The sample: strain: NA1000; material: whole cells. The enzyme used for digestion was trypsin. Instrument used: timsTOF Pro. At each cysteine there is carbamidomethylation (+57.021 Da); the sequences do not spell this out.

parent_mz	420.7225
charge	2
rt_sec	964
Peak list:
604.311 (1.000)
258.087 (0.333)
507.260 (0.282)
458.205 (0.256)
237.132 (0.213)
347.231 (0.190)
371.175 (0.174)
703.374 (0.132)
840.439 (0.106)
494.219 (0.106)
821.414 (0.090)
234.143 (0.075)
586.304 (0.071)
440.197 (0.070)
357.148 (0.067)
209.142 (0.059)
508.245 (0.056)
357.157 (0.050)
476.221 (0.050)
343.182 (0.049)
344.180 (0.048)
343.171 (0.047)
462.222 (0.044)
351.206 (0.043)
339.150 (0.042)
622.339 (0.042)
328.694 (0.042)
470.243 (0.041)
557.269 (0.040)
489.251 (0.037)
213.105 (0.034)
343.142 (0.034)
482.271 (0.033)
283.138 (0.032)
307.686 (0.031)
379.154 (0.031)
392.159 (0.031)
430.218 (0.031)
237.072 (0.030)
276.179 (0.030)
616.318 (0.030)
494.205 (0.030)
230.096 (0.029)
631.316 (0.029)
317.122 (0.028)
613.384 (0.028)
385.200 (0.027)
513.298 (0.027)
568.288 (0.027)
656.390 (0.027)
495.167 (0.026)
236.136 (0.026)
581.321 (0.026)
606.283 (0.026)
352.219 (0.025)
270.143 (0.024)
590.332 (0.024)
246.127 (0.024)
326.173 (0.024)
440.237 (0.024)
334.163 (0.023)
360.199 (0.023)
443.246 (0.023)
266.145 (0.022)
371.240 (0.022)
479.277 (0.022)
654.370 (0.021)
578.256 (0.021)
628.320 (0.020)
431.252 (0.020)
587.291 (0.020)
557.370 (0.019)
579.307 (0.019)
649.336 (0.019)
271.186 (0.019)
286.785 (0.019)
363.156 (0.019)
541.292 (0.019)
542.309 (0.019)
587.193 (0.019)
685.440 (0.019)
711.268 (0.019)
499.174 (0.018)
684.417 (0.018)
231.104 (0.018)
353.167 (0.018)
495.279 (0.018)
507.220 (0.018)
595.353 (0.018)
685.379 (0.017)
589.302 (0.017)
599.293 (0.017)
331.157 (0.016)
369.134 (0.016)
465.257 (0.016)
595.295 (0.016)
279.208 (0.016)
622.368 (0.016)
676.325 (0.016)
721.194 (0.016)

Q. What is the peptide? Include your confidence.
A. HVPCLSK
Confidence: near certain, 99%

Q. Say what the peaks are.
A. a2 (209.142), y2 (234.143), b2 (237.132), y3 (347.231), VPC internal (357.157), PCL internal (371.175), PCLS internal (458.205), VPCL internal (470.243), y4-H2O (489.251), b4 (494.219), y4 (507.260), y5-H2O (586.304), y5-NH3 (587.291), b5-H2O (589.302), y5 (604.311), b6-H2O (676.325), y6-H2O (685.379), y6 (703.374), precursor (840.439)

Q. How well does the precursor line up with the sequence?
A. The calculated m/z comes out at 420.7235, for an error of -2.3 ppm.

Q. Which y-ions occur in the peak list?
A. y2, y3, y4, y5 and y6.

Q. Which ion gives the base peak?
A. The peak at m/z 604.311 is the ion y5, which here means the last 5 residues (PCLSK), charge 1+.